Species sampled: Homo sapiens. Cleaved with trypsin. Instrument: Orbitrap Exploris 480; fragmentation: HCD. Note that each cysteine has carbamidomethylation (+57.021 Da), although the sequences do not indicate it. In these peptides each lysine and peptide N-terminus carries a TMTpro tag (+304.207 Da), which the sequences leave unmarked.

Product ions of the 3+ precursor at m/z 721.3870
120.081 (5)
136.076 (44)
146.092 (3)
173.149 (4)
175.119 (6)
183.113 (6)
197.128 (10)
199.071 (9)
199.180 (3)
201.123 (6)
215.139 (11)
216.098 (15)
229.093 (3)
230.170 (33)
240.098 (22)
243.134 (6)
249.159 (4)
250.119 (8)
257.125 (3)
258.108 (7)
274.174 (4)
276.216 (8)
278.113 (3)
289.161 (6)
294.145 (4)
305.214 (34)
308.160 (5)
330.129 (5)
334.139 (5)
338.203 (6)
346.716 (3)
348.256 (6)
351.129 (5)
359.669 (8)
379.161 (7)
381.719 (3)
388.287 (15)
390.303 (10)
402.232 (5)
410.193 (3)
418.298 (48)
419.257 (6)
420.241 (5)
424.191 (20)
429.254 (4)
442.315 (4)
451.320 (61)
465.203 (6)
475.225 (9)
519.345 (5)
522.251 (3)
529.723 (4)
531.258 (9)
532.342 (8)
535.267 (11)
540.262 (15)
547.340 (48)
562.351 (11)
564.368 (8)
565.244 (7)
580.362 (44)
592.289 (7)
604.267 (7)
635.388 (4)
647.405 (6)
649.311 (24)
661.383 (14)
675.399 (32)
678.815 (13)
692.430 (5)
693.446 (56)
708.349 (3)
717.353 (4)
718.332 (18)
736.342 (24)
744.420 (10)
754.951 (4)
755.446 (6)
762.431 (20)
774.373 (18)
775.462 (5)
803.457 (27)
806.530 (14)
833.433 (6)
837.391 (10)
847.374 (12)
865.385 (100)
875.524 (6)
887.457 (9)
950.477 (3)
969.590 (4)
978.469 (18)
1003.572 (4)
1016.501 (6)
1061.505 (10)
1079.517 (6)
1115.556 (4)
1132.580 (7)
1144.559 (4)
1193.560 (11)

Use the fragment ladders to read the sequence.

Since the precursor at m/z 721.3870 has charge 3+, its neutral mass is 2161.139 Da.

y ladder from the C-terminus, baseline water + proton = 19.018:
y1 451.320: +432.302 = K(+304.21)
y2 580.362: +129.042 = E
y3 693.446: +113.084 = L/I
y4 806.530: +113.084 = L/I
y5 969.590: +163.060 = Y
From: last y ion; to: whole peptide (MH+); difference: 1192.56 = residues left unassigned

The b ladder begins at 1.007 (a proton) and is read from the N-terminus:
b1 420.241: +419.234 = D with the terminal +304.21
b2 535.267: +115.026 = D
b3 592.289: +57.022 = G
b4 649.311: +57.022 = G
b5 736.342: +87.031 = S
b6 865.385: +129.043 = E
b7 978.469: +113.084 = L/I
b8 1079.517: +101.048 = T
b9 1193.560: +114.043 = N

matched_peptide = DDGGSEITNYILEK; calculated_mass = 2161.140 Da. Caveat: nothing in these steps tells L from I.

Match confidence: 99%
Interpreted peaks: 865.385 b(6) | 451.320 y(1) | 693.446 y(3) | 580.362 y(2) | 136.076 immonium Y | 305.214 whole tag | 736.342 b(5) | 649.311 b(4) | 978.469 b(7) | 718.332 b(5)-H2O | 806.530 y(4) | 847.374 b(6)-H2O | 1193.560 b(9) | 535.267 b(2) | 562.351 y(2)-H2O | 837.391 a(6) | 1061.505 b(8)-H2O | 379.161 TNY internal | 592.289 b(3) | 1079.517 b(8) | 420.241 b(1) | 969.590 y(5) | 708.349 a(5) | 950.477 a(7)